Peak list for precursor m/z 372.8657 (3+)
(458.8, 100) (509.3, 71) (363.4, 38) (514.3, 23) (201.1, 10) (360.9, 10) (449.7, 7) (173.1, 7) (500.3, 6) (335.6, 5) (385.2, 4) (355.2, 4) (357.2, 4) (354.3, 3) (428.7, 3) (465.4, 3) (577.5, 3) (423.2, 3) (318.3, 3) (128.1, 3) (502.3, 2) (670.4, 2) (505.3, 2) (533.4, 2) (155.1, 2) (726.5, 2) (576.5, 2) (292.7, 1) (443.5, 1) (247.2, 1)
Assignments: {"533.4": "y4", "670.4": "y5 +H", "335.6": "y5(2+)", "385.2": "y6(2+) +V", "458.8": "y7(2+) +F", "509.3": "y8(2+) +T", "201.1": "b2 +VT", "500.3": "y8-18(2+)", "173.1": "a2"}
Proposed sequence: VTFVHSNFR[+10.0083]
Assignment confidence: near certain, 99%
Also possible: nothing close
Calculated monoisotopic mass: 1115.5751 Da
Precursor mass error: +0.1 ppm
Cleavages seen: 5 of 8
Protein match: Ribosomal RNA small subunit methyltransferase H (rsmH, A6QG79)
Protein's organism: Staphylococcus aureus
Observed mass: 1115.575 Da
Order not fixed by the main ion series: S6-R9

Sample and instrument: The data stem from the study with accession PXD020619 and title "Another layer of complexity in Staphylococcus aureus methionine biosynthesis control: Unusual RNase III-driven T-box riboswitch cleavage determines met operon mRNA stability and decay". Species: Staphylococcus aureus subsp. aureus str. Newman. Conditions of this sample: strain: Newman; material: cells; medium: chemically defined medium without methionine; treatment: methionine addition after methionine deprivation; dose: 10 mM methionine. The peptides come from proteins digested with trypsin. The fragment scans are low resolution (about ±0.5 m/z).